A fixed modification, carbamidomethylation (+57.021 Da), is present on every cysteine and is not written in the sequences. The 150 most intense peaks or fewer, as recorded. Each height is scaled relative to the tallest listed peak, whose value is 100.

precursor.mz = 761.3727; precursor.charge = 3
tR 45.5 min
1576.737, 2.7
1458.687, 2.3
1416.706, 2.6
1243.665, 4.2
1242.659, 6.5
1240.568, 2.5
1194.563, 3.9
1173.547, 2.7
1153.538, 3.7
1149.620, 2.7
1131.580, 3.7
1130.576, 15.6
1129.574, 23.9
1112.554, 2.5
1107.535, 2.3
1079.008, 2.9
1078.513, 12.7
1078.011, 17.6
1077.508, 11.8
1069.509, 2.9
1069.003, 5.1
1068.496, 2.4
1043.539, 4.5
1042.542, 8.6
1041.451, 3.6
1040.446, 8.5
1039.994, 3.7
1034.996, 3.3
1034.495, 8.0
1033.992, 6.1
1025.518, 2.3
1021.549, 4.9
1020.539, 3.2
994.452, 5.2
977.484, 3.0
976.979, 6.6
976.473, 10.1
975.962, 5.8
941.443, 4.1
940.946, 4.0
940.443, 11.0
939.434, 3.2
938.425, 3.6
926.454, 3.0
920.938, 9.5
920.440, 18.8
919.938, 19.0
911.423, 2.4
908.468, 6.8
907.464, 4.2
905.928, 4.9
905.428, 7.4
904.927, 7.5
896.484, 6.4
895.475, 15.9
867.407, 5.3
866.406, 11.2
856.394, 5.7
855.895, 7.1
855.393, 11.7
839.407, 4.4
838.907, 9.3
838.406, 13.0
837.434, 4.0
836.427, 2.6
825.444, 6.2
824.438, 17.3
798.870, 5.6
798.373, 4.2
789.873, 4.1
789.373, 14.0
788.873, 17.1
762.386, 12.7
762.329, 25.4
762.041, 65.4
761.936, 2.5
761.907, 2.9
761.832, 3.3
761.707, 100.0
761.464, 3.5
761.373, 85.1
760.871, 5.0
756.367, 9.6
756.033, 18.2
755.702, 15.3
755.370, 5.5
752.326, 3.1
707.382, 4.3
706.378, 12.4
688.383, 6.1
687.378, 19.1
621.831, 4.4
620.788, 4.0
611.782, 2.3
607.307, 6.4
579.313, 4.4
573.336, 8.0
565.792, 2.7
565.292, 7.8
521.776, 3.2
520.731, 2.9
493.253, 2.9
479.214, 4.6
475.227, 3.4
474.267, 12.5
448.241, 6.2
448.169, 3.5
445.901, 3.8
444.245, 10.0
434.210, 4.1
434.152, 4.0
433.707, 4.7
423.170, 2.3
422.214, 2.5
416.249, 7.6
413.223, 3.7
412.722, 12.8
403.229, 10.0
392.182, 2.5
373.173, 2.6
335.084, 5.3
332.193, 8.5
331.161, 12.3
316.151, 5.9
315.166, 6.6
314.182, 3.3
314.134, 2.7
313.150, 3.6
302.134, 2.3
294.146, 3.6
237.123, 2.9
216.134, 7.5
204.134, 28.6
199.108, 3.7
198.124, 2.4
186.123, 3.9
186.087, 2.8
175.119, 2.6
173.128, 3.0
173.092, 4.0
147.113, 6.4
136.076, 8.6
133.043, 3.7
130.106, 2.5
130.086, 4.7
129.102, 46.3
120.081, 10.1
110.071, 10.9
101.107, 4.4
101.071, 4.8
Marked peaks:
* 147.113 = y1 +K
* 204.134 = y2 +G
* 332.193 = y3 +Q
* 403.229 = y4 +A
* 474.267 = y5 +A
* 573.336 = y6 +V
* 687.378 = y7 +N
* 824.438 = y8 +H
* 412.722 = y8++
* 895.475 = y9 +A
* 448.241 = y9++
* 1042.542 = y10 +F
* 521.776 = y10++
* 1129.574 = y11 +S
* 565.292 = y11++
* 1242.659 = y12 +I
* 621.831 = y12++
* 1040.446 = b8
* 520.731 = b8++
* 1153.538 = b9 +I
* 1240.568 = b10 +S
* 620.788 = b10++
* 1458.687 = b12 +FA
* 798.373 = b13++ +H
* 855.393 = b14++ +N
* 904.927 = b15++ +V
* 940.443 = b16++ +A
* 975.962 = b17++ +A
* 1039.994 = b18++ +Q
* 1068.496 = b19++ +G
* 129.102 = y1-H2O
* 130.086 = y1-NH3
* 186.123 = y2-H2O
* 314.182 = y3-H2O
* 315.166 = y3-NH3
* 1025.518 = y10-NH3
* 1112.554 = y11-NH3
* 611.782 = b10-H2O++
* 755.370 = precursor-H2O+++
* 755.702 = precursor-NH3+++
* 761.373 = precursor+++
* 186.087 = internal QG
* 316.151 = internal SDI
* 392.182 = internal DIY
* 422.214 = internal AHNV
* 423.170 = internal YVC
* 479.214 = internal SDIY
* 101.071 = Imm-Q
* 101.107 = Imm-K
* 110.071 = Imm-H
* 120.081 = Imm-F
* 133.043 = Imm-C(cam)
* 136.076 = Imm-Y
* 130.106 = y1-H2O 13C
* 413.223 = y8++ 13C
* 565.792 = y11++ 13C
* 688.383 = y7 13C
* 756.033 = precursor-NH3+++ 13C
* 756.367 = precursor-NH3+++ 13C2
* 761.707 = precursor+++ 13C
* 798.870 = b13++ 13C
* 825.444 = y8 13C
* 855.895 = b14++ 13C
* 856.394 = b14++ 13C2
* 896.484 = y9 13C
* 905.428 = b15++ 13C
* 905.928 = b15++ 13C2
* 940.946 = b16++ 13C
* 941.443 = b16++ 13C2
* 1041.451 = b8 13C
* 1043.539 = y10 13C
* 1069.003 = b19++ 13C
* 1069.509 = b19++ 13C2
* 1130.576 = y11 13C
* 1131.580 = y11 13C2
* 1243.665 = y12 13C
Proposed peptide: (carb)-KSDIYVCMISFAHNVAAQGK (0.99)
Modified residues: carbamylation on the N-terminus; Elemental formula: C99H156N28O30S2; Calculated mass: 2281.0984 Da; Intensity explained: 59%; Taxon: Homo sapiens; Precursor neutral mass: 2281.096 Da

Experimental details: Origin (species): Homo sapiens. The sample: clinical group: histologically normal; time: adult; material: kidney; extract: SDS-PAGE gel protein fractionation; method: gel fractionation, LTQ Orbitrap Velos; fraction: 22. Cleavage enzyme: trypsin. The experiment used HCD for fragmentation.